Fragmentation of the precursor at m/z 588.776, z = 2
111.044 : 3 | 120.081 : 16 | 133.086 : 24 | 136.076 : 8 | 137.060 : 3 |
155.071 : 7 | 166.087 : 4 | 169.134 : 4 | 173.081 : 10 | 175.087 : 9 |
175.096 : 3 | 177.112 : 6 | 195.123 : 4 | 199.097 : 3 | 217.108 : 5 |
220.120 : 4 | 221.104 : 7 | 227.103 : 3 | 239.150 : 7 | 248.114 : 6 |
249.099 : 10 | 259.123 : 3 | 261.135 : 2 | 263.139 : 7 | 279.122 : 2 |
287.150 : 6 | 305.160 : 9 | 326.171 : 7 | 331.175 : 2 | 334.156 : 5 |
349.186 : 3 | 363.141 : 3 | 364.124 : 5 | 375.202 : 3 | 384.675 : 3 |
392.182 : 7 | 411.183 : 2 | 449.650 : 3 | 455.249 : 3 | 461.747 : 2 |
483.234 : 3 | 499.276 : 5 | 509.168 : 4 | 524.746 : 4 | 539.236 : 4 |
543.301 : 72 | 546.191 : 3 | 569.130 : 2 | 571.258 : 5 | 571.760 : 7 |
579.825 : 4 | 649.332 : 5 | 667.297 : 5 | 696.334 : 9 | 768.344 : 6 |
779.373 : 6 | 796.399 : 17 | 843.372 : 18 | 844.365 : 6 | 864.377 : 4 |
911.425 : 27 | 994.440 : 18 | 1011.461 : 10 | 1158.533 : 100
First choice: QHDFRTPEF
Reliability: 0.99
Mods: none | Formula: C53H73N15O16 | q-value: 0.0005 | Protein: Anoctamin-6 (ANO6, Q4KMQ2) | Precursor neutral mass: 1175.537 Da | Order not fixed by the main ion series: R5-T6, P7-E8
Peak annotations:
111.044 : 3 = none | 120.081 : 16 = immonium F | 133.086 : 24 = none | 136.076 : 8 = none | 137.060 : 3 = none |
155.071 : 7 = none | 166.087 : 4 = y1 | 169.134 : 4 = none | 173.081 : 10 = none | 175.087 : 9 = none |
175.096 : 3 = none | 177.112 : 6 = none | 195.123 : 4 = none | 199.097 : 3 = none | 217.108 : 5 = none |
220.120 : 4 = none | 221.104 : 7 = none | 227.103 : 3 = none | 239.150 : 7 = none | 248.114 : 6 = b2-H2O |
249.099 : 10 = b2-NH3 | 259.123 : 3 = none | 261.135 : 2 = none | 263.139 : 7 = none | 279.122 : 2 = none |
287.150 : 6 = none | 305.160 : 9 = none | 326.171 : 7 = none | 331.175 : 2 = none | 334.156 : 5 = b5-NH3++ |
349.186 : 3 = none | 363.141 : 3 = b3-H2O | 364.124 : 5 = b3-NH3 | 375.202 : 3 = none | 384.675 : 3 = b6-NH3++ |
392.182 : 7 = y3 | 411.183 : 2 = none | 449.650 : 3 = none | 455.249 : 3 = none | 461.747 : 2 = none |
483.234 : 3 = none | 499.276 : 5 = none | 509.168 : 4 = none | 524.746 : 4 = y8++ | 539.236 : 4 = none |
543.301 : 72 = none | 546.191 : 3 = none | 569.130 : 2 = none | 571.258 : 5 = none | 571.760 : 7 = none |
579.825 : 4 = none | 649.332 : 5 = y5 | 667.297 : 5 = b5-NH3 | 696.334 : 9 = none | 768.344 : 6 = b6-NH3 |
779.373 : 6 = y6-NH3 | 796.399 : 17 = y6 | 843.372 : 18 = none | 844.365 : 6 = none | 864.377 : 4 = none |
911.425 : 27 = y7 | 994.440 : 18 = b8-NH3 | 1011.461 : 10 = b8 | 1158.533 : 100 = none

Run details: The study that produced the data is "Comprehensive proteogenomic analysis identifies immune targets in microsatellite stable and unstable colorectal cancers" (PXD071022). The analysed material came from Homo sapiens. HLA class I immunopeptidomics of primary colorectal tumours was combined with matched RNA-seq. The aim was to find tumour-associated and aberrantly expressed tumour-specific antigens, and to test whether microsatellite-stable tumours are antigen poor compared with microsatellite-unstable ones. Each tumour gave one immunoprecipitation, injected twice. Conditions of this sample: material: primary tumor tissue (colon); clinical group: colorectal adenocarcinoma; extract: HLA class I peptides (W6/32 immunoprecipitation). The spectra come from peptides that were not subjected to protease digestion. The spectra were recorded on Orbitrap Ascend.